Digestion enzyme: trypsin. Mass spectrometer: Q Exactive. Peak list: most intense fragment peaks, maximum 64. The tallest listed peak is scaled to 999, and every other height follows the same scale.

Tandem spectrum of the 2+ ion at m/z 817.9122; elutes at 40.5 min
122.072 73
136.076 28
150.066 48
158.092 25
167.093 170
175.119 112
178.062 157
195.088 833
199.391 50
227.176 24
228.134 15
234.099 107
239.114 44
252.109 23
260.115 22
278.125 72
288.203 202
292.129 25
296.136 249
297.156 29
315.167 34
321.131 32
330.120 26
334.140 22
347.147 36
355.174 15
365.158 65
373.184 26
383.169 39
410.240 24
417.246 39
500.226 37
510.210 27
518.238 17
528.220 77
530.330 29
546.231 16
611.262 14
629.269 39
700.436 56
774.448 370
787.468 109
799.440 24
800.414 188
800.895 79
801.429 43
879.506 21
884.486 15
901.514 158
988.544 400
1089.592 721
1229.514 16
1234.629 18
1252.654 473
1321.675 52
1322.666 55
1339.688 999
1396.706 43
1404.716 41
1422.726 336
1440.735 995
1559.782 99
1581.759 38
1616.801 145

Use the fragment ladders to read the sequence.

Precursor neutral mass is 1633.810 Da (m/z 817.9122, charge state 2+).

From the C-terminus, the y series, with water plus one proton (19.018) as its origin:
y1 175.119: +156.101 = R
y2 288.203: +113.084 = L/I
y3 417.246: +129.043 = E
y4 530.330: +113.084 = L/I
y6 700.436: +170.106 = maybe A + V, or G + L/I; order not shown
y7 787.468: +87.032 = S
y8 901.514: +114.046 = N
y9 988.544: +87.030 = S
y10 1089.592: +101.048 = T
y11 1252.654: +163.062 = Y
y12 1339.688: +87.034 = S
y13 1440.735: +101.047 = T
End of the y ladder to MH+: 194.08 = maybe G + H; order not shown

b-ion series, N-terminus onward, starting at 1.007 (a proton):
b2 195.088: +194.081 = maybe G + H; order not shown
b3 296.136: +101.048 = T
b4 383.169: +87.033 = S
b5 546.231: +163.062 = Y

Sequence with mass gaps: [194.081 Da]TSYTSNS[170.106 Da]LELR. L = Leu or Ile.

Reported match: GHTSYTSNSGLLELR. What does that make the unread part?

194.081: GH, 194.080 by calculation
170.106: GL, 170.106 by calculation
The whole peptide comes to 1633.806 Da, against 1633.810 measured.

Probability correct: 99%
Assigned peaks:
136.076 Imm-Y
158.092 y1-17
167.093 a2
175.119 y1
195.088 b2
227.176 LL internal
239.114 HT internal
278.125 b3-18
288.203 y2
296.136 b3
355.174 a4
365.158 b4-18
383.169 b4
417.246 y3
518.238 a5
528.220 b5-18
530.330 y4
546.231 b5
629.269 b6-18
700.436 y6
787.468 y7
884.486 y8-17
901.514 y8
988.544 y9
1089.592 y10
1252.654 y11
1321.675 y12-18
1322.666 y12-17
1339.688 y12
1422.726 y13-18
1440.735 y13
1559.782 y14-18